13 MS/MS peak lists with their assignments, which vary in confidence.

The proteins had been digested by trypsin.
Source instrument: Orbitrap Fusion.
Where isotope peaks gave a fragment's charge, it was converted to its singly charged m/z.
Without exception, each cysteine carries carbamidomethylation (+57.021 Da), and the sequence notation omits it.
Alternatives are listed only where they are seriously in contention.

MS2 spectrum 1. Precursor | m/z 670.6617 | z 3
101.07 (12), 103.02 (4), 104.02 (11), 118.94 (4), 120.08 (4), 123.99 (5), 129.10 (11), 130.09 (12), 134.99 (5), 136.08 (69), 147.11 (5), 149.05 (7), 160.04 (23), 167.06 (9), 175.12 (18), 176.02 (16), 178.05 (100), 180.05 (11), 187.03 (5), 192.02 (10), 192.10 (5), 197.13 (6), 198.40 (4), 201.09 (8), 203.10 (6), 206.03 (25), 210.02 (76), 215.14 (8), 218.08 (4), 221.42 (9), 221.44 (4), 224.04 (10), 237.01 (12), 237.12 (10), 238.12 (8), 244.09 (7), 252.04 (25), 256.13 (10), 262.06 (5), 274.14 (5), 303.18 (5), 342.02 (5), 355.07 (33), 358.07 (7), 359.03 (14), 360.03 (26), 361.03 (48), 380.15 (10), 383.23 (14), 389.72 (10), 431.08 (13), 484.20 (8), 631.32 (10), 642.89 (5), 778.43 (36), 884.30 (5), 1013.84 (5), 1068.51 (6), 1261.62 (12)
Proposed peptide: YTDAGLQPVGDDPHQIQR - 90%
Modified residues: none | Formula: C86H132N26O30 | Theoretical neutral mass: 2008.9603 Da | Backbone bonds with an ion: 5 of 17 | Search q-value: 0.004
Matched peaks: 101.07 -> immonium Q, 136.08 -> immonium Y, 175.12 -> y1, 237.12 -> a2, 244.09 -> DAG internal, 303.18 -> y2, 380.15 -> b3, 389.72 -> y6++, 484.20 -> PVGDD internal, 631.32 -> y11++, 778.43 -> y6, 1261.62 -> y11

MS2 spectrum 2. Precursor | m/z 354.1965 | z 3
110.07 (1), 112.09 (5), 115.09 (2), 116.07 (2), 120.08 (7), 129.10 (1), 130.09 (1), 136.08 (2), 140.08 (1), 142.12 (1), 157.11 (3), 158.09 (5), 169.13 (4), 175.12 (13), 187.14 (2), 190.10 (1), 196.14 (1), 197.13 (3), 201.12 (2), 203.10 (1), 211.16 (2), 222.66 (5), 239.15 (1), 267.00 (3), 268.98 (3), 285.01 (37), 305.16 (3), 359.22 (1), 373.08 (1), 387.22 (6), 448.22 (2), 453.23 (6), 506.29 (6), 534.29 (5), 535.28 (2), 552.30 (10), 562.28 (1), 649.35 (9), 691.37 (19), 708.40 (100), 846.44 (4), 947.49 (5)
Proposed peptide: ITTEGDLRR - 90%
Modified residues: none | Formula: C43H77N15O16 | Theoretical neutral mass: 1059.5673 Da | Backbone bonds with an ion: 4 of 8 | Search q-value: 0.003
Matched peaks: 112.09 -> immonium R-NH3, 157.11 -> y1-H2O, 158.09 -> y1-NH3, 175.12 -> y1, 187.14 -> a2, 197.13 -> b2-H2O, 222.66 -> y3++, 846.44 -> y7, 947.49 -> y8

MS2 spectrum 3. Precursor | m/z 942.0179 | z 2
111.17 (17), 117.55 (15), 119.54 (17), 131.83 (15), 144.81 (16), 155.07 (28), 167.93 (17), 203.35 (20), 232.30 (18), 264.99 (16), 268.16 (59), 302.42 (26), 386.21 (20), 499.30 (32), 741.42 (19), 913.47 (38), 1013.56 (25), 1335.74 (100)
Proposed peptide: ATLFDPIVLGDLELPNR - 90%
Modified residues: none | Formula: C86H139N21O26 | Theoretical neutral mass: 1882.0200 Da | Backbone bonds with an ion: 5 of 16 | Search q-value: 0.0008
Matched peaks: 268.16 -> b3-H2O, 386.21 -> y3, 499.30 -> y4, 741.42 -> y6, 913.47 -> y8, 1335.74 -> y12

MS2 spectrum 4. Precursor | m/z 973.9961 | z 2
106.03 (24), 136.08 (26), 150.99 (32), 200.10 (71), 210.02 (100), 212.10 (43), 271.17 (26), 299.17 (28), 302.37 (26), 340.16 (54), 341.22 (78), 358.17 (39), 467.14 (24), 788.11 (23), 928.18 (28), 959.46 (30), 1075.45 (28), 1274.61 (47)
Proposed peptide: AGAVFQVFDLLDSENPPK - 60%; alternatively anything else - 40%
Matched peaks: 200.10 -> b3, 271.17 -> a4, 299.17 -> b4, 341.22 -> y3, 1274.61 -> y11

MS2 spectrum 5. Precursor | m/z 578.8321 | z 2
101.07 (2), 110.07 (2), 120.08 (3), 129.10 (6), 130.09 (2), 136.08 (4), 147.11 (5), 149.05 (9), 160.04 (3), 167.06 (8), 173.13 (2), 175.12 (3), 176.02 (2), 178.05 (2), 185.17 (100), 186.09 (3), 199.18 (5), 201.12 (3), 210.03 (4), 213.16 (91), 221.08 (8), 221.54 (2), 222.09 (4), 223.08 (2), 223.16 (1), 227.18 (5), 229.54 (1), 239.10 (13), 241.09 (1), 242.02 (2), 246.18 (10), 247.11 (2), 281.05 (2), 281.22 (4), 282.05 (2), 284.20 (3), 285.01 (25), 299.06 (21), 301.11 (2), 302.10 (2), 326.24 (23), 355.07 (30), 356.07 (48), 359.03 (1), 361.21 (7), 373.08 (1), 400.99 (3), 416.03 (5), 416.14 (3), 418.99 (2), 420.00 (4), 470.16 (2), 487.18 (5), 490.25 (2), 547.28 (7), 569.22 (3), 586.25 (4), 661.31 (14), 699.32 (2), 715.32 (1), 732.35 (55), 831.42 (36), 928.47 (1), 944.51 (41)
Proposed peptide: VLLVANGEDVK - 99%
Modified residues: none | Formula: C51H89N13O17 | Theoretical neutral mass: 1155.6499 Da | Backbone bonds with an ion: 9 of 10 | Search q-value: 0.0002
Matched peaks: 129.10 -> y1-H2O, 130.09 -> y1-NH3, 147.11 -> y1, 185.17 -> a2, 186.09 -> AN internal, 199.18 -> LL-CO internal, 213.16 -> b2, 227.18 -> LL internal, 246.18 -> y2, 284.20 -> LVA internal, 301.11 -> NGE internal, 302.10 -> GED internal, 326.24 -> b3, 361.21 -> y3, 416.14 -> NGED internal, 490.25 -> y4, 547.28 -> y5, 661.31 -> y6, 715.32 -> y7-NH3, 732.35 -> y7, 831.42 -> y8, 944.51 -> y9

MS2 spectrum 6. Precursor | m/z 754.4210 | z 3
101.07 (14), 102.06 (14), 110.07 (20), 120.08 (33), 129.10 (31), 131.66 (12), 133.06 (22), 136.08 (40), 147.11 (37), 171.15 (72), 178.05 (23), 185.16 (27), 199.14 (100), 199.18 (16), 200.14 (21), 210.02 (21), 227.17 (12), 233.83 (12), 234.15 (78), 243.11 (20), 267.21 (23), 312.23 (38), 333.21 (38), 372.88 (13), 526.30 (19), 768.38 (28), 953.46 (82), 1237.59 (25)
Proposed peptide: VVLLASISGIAGNLGQSNYAVSK - 90%
Modified residues: none | Formula: C100H169N27O32 | Theoretical neutral mass: 2260.2427 Da | Backbone bonds with an ion: 7 of 22 | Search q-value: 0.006
Matched peaks: 101.07 -> immonium Q, 129.10 -> y1-H2O, 136.08 -> immonium Y, 147.11 -> y1, 171.15 -> a2, 199.14 -> b2, 227.17 -> LL internal, 234.15 -> y2, 243.11 -> AGN internal, 312.23 -> b3, 333.21 -> y3, 768.38 -> y7, 953.46 -> y9

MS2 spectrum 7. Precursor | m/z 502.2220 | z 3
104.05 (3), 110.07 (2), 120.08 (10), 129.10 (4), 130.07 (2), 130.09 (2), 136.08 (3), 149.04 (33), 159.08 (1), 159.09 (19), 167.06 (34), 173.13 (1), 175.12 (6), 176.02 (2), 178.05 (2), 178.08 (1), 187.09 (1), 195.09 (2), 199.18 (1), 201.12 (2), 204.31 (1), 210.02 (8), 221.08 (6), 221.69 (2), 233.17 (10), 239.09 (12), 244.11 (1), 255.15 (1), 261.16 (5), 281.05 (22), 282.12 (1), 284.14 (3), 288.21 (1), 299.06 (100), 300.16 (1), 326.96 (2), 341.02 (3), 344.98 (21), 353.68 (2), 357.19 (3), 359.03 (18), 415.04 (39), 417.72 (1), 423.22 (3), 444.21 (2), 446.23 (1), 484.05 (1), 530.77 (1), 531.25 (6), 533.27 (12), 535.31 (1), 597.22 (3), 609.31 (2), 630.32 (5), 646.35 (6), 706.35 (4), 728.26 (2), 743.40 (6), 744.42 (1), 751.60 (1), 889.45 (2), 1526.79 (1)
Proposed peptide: GHSAEDMAPWFEK - 90%
Modified residues: none | Formula: C67H93N17O21S | Theoretical neutral mass: 1503.6453 Da | Backbone bonds with an ion: 7 of 12 | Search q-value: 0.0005
Matched peaks: 104.05 -> immonium M, 110.07 -> immonium H, 120.08 -> immonium F, 129.10 -> y1-H2O, 130.07 -> y2-NH3++, 130.09 -> y1-NH3, 159.09 -> immonium W, 195.09 -> b2, 282.12 -> b3, 353.68 -> y5++, 423.22 -> y3, 597.22 -> b6, 609.31 -> y4, 706.35 -> y5, 728.26 -> b7

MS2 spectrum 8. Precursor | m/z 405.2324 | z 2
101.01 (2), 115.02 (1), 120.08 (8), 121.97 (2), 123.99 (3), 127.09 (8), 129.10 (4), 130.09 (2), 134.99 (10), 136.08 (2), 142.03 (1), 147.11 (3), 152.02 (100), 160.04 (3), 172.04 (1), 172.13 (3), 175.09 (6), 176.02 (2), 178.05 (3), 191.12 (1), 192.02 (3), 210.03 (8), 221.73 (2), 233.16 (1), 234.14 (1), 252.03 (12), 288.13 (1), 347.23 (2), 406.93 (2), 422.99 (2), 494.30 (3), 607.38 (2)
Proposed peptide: AMLFLSK - 90%
Modified residues: none | Formula: C38H64N8O9S | Theoretical neutral mass: 808.4517 Da | Backbone bonds with an ion: 5 of 6 | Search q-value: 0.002
Matched peaks: 120.08 -> immonium F, 129.10 -> y1-H2O, 130.09 -> y1-NH3, 147.11 -> y1, 175.09 -> a2, 234.14 -> y2, 347.23 -> y3, 494.30 -> y4, 607.38 -> y5

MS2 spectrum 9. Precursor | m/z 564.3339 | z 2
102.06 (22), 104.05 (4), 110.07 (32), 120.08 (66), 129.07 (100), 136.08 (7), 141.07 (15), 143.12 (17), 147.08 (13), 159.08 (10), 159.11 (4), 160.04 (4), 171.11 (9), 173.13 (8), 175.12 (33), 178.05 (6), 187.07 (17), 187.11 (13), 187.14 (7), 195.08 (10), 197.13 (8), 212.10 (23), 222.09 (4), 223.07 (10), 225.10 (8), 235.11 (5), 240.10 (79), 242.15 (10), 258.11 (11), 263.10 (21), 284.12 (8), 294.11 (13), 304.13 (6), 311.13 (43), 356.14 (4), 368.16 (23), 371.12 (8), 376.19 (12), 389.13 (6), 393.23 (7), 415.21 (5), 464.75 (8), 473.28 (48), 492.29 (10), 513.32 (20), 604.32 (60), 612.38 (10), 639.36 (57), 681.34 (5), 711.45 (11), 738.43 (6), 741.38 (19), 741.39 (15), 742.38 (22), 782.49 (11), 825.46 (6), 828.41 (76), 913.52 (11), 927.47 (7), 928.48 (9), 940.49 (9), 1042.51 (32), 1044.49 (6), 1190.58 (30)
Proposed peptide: LTMAVVPLAGR - 90%
Modified residues: none | Formula: C50H90N14O13S | Theoretical neutral mass: 1126.6533 Da | Backbone bonds with an ion: 6 of 10 | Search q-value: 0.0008
Matched peaks: 104.05 -> immonium M, 175.12 -> y1, 187.14 -> a2, 197.13 -> b2-H2O, 513.32 -> y5, 612.38 -> y6, 711.45 -> y7, 782.49 -> y8, 913.52 -> y9

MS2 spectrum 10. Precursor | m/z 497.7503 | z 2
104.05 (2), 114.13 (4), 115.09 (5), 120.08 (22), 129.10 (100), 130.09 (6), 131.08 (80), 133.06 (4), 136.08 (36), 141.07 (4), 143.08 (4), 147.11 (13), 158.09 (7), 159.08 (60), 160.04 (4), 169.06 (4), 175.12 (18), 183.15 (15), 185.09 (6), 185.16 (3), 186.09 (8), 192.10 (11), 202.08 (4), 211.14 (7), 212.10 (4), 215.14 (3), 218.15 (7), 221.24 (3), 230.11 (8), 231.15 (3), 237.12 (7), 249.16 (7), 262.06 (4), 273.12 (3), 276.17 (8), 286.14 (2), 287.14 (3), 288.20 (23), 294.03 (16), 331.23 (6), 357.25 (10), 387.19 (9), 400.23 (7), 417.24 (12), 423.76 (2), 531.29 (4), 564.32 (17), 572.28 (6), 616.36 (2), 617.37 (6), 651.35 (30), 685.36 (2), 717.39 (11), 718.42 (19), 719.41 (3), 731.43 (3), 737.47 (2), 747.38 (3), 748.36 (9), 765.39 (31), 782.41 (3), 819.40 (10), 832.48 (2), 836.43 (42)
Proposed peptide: SAANSFEIR - 99%
Modified residues: none | Formula: C42H67N13O15 | Theoretical neutral mass: 993.4880 Da | Backbone bonds with an ion: 7 of 8 | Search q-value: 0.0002
Matched peaks: 115.09 -> AA-CO internal, 120.08 -> immonium F, 131.08 -> a2, 141.07 -> b2-H2O, 143.08 -> AA internal, 158.09 -> y1-NH3, 159.08 -> b2, 175.12 -> y1, 186.09 -> AN internal, 202.08 -> NS internal, 212.10 -> b3-H2O, 230.11 -> b3, 273.12 -> ANS internal, 288.20 -> y2, 417.24 -> y3, 564.32 -> y4, 651.35 -> y5, 747.38 -> y6-H2O, 748.36 -> y6-NH3, 765.39 -> y6, 819.40 -> y7-NH3, 836.43 -> y7

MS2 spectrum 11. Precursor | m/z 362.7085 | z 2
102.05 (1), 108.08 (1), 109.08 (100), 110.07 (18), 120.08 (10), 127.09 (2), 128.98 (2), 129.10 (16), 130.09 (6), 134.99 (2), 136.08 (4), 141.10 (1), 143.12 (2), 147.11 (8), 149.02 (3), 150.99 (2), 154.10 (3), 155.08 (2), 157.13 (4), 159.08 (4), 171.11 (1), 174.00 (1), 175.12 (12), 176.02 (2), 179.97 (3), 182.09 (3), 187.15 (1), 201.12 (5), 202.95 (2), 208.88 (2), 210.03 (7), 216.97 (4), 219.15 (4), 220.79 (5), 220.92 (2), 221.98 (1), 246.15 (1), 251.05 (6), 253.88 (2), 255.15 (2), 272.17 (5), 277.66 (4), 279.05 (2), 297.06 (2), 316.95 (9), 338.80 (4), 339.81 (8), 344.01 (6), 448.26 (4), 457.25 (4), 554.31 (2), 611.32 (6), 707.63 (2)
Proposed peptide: IGPANPR - 90%
Modified residues: none | Formula: C31H53N11O9 | Theoretical neutral mass: 723.4028 Da | Backbone bonds with an ion: 5 of 6 | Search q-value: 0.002
Matched peaks: 143.12 -> a2, 171.11 -> b2, 175.12 -> y1, 255.15 -> y2-NH3, 272.17 -> y2, 277.66 -> y5++, 457.25 -> y4, 554.31 -> y5, 611.32 -> y6

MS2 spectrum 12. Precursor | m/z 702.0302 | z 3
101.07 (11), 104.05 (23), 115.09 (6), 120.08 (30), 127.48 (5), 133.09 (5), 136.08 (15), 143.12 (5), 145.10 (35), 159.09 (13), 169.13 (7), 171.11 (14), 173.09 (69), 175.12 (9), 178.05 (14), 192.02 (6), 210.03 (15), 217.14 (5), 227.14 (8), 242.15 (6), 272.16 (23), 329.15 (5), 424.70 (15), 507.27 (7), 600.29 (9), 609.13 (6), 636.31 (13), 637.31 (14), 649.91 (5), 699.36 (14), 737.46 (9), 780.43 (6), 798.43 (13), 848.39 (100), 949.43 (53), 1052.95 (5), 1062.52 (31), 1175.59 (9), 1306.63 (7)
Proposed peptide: TAVAAADVVMILTPDEFQGR - 99%
Modified residues: none | Formula: C92H150N24O30S | Theoretical neutral mass: 2103.0670 Da | Backbone bonds with an ion: 12 of 19 | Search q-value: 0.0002
Matched peaks: 101.07 -> immonium Q, 104.05 -> immonium M, 120.08 -> immonium F, 143.12 -> AV-CO internal, 145.10 -> a2, 171.11 -> AV internal, 173.09 -> b2, 175.12 -> y1, 242.15 -> AVA internal, 272.16 -> b3, 424.70 -> y7++, 507.27 -> y4, 600.29 -> b7, 636.31 -> y5, 699.36 -> b8, 780.43 -> b9-H2O, 798.43 -> b9, 848.39 -> y7, 949.43 -> y8, 1062.52 -> y9, 1175.59 -> y10, 1306.63 -> y11

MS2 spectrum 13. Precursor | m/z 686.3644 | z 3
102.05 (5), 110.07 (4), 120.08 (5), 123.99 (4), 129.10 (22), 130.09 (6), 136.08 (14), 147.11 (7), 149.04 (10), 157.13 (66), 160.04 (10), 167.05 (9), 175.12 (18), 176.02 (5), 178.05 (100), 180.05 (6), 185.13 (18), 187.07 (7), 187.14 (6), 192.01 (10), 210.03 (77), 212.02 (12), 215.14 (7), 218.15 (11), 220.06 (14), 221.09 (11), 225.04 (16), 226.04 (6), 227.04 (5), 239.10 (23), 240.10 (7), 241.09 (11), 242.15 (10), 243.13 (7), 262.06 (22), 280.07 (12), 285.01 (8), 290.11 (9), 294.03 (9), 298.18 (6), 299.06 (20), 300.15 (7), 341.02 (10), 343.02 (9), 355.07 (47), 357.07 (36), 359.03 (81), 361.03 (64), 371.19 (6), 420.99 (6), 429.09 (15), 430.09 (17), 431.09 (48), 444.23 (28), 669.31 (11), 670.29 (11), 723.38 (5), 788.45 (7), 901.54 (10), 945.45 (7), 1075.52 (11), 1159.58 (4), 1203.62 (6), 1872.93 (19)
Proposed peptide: ALGELEAAVKGDDKAEIEAK - 90%
Modified residues: none | Formula: C88H149N23O33 | Theoretical neutral mass: 2056.0688 Da | Backbone bonds with an ion: 8 of 19 | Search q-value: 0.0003
Matched peaks: 102.05 -> immonium E, 129.10 -> y1-H2O, 130.09 -> y1-NH3, 147.11 -> y1, 157.13 -> a2, 185.13 -> b2, 218.15 -> y2, 242.15 -> b3, 371.19 -> b4, 788.45 -> y7, 1075.52 -> y10, 1203.62 -> y11, 1872.93 -> y18